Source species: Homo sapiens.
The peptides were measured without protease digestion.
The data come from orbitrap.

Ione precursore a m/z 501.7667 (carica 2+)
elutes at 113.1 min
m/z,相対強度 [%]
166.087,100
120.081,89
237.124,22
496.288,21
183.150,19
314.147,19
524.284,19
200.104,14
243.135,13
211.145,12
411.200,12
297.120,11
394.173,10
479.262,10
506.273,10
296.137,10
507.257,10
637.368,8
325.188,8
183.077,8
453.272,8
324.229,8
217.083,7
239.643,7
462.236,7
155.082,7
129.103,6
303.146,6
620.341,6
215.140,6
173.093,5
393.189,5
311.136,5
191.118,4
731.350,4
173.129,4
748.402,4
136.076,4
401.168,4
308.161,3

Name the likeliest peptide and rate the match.
  QANPILEAF | 0.85
  QANPLLEAF | 0.15
These differ only by I and L, which have the same mass.

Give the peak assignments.
120.08: F immonium; 166.09: y1; 183.08: b2-NH3; 183.15: int(PI-CO); 200.10: b2; 211.15: int(PI); 215.14: int(LE-CO); 237.12: y2; 243.14: int(LE); 296.14: b3-H2O; 297.12: b3-NH3; 314.15: b3; 324.23: int(PIL); 325.19: int(NPI); 393.19: b4-H2O; 394.17: b4-NH3; 411.20: b4; 453.27: int(PILE); 496.29: a5; 506.27: b5-H2O; 507.26: b5-NH3; 524.28: b5; 620.34: b6-NH3; 637.37: b6; 748.40: b7-H2O